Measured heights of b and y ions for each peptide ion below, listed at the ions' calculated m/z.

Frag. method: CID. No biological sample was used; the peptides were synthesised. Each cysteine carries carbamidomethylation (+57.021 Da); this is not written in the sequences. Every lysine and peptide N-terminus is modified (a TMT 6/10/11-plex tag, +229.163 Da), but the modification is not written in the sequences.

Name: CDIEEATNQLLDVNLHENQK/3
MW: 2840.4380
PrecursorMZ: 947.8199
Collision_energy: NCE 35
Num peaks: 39
376.276 23 y1
390.201 3 b1
442.743 25 y5^2+
499.285 5 y6^2+
504.334 18 y2
505.228 36 b2
556.307 15 y7^2+
605.841 46 y8^2+
618.377 65 y3
663.354 10 y9^2+
719.896 12 y10^2+
747.354 99 b4
776.438 11 y11^2+
840.468 5 y12^2+
876.397 53 b5
884.479 100 y5
983.531 8 y15^2+
997.563 28 y6
1048.020 15 b16^2+
1048.482 62 b7
1111.606 68 y7
1112.541 57 b17^2+
1162.525 18 b8
1169.116 39 y18^2+
1169.563 20 b18^2+
1210.674 18 y8
1226.630 5 y19^2+
1233.592 23 b19^2+
1290.583 23 b9
1325.701 29 y9
1403.667 21 b10
1438.785 18 y10
1516.751 17 b11
1551.869 8 y11
1631.778 23 b12
1730.847 8 b13
1793.971 1 y13
1844.890 3 b14
1957.974 4 b15

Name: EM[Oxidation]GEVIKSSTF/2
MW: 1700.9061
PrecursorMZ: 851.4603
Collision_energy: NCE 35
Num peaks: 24
267.134 2 y2
359.213 49 b1
399.732 2 y5^2+
441.198 2 y4
505.808 3 y7^2+
506.248 10 b2
563.270 5 b3
570.329 3 y8^2+
598.840 13 y9^2+
631.365 87 b7^2+
672.358 12 y10^2+
674.881 52 b8^2+
692.312 32 b4
718.397 65 b9^2+
768.921 79 b10^2+
791.381 44 b5
798.456 100 y5
904.465 39 b6
911.540 59 y6
1010.608 60 y7
1139.651 13 y8
1196.672 43 y9
1261.723 3 b7
1343.708 24 y10

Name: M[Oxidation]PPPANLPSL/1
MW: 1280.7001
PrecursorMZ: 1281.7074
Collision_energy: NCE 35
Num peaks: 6
711.404 2 y7
808.456 5 y8
853.444 4 b6
905.509 100 y9
966.528 24 b7
1150.613 4 b9

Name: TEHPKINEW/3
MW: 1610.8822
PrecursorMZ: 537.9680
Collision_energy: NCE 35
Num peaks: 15
205.097 6 y1
299.163 18 b3^2+
334.140 3 y2
448.183 6 y3
460.260 45 b2
508.292 100 y6^2+
526.319 97 b5^2+
561.267 6 y4
576.822 6 y7^2+
582.861 55 b6^2+
597.319 97 b3
639.882 33 b7^2+
704.403 42 b8^2+
918.525 3 y5
1015.577 9 y6

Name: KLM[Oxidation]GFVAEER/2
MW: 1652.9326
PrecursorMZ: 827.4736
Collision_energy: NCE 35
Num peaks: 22
304.162 100 y2
375.693 1 y6^2+
433.204 11 y3
504.241 14 y4
534.263 2 y9^2+
587.428 97 b1
603.310 7 y5
611.375 1 b7^2+
675.896 20 b8^2+
700.512 29 b2
740.418 55 b9^2+
750.378 41 y6
807.400 33 y7
847.548 7 b3
904.569 5 b4
954.435 19 y8
1051.637 10 b5
1067.519 32 y9
1150.706 9 b6
1221.743 6 b7
1350.786 72 b8
1479.828 54 b9

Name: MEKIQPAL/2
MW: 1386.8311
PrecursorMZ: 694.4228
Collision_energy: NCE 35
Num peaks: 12
300.192 4 y3
361.211 2 b1
480.801 15 b4^2+
490.253 5 b2
544.831 100 b5^2+
593.357 6 b6^2+
628.875 42 b7^2+
847.511 4 b3
898.592 4 y6
960.595 7 b4
1027.635 3 y7
1088.654 18 b5